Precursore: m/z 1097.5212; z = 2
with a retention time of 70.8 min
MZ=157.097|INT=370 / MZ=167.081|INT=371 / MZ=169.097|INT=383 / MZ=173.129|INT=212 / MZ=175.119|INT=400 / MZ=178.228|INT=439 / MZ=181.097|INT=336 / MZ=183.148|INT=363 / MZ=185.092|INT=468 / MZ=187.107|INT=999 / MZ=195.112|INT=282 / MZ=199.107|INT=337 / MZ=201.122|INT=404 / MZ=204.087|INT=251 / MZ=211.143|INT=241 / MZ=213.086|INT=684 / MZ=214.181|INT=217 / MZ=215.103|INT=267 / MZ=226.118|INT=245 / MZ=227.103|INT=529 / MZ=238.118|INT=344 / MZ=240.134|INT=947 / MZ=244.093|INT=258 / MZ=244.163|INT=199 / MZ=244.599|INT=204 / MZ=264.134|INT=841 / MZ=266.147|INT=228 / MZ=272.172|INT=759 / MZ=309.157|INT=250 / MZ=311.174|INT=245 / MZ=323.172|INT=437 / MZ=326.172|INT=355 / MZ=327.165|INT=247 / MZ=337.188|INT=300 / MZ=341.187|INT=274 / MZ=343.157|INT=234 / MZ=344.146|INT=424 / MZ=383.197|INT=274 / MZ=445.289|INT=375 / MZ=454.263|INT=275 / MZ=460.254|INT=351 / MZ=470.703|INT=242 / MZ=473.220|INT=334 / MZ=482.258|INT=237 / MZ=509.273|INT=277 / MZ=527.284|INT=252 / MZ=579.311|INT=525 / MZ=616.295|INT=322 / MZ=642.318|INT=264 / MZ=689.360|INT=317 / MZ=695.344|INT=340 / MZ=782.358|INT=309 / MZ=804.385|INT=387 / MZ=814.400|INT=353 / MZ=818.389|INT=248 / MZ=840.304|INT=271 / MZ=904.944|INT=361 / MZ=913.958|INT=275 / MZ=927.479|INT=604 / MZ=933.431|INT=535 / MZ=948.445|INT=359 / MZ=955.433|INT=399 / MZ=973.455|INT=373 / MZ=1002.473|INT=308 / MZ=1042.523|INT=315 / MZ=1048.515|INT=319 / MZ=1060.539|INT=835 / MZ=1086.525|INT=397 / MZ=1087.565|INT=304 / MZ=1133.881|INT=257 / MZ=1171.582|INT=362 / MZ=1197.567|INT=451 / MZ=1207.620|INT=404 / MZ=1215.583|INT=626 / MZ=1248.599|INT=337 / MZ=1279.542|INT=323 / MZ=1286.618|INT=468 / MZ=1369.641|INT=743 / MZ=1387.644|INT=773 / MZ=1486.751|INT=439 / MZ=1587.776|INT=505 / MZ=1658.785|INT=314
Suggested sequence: SLS(+79.97)PAATVTAELHYEQGSPR (favoured) or S(+79.97)LSPAATVTAELHYEQGSPR (outside chance)
Taxon: Mus musculus
Matched peaks (first sequence): a2 (173.129); y1 (175.119); b2 (201.122); int PAA (240.134); y2 (272.172); y3-H2O (341.187); b6-H3PO4 (509.273); y7-H2O (818.389); y17-H2O²⁺ (904.944); y17²⁺ (913.958); y8-H2O (955.433); y8 (973.455); p-H3PO4²⁺ (1048.515); y9 (1086.525); y10-H2O (1197.567); y10 (1215.583); y11 (1286.618); y12-H2O (1369.641); y12 (1387.644); y13 (1486.751); y14 (1587.776); y15 (1658.785)

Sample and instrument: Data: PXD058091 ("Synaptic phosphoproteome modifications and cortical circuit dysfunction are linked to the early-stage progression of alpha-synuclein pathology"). organism=Mus musculus. Sample details: strain: C57; material: sensorimotor cortex homogenate; treatment: alpha-synuclein preformed fibrils; time: 3 months post-injection; extract: phosphopeptide enrichment (PolyMAC). Digestion enzyme: trypsin. Spectra were recorded on Orbitrap Fusion Lumos using HCD fragmentation.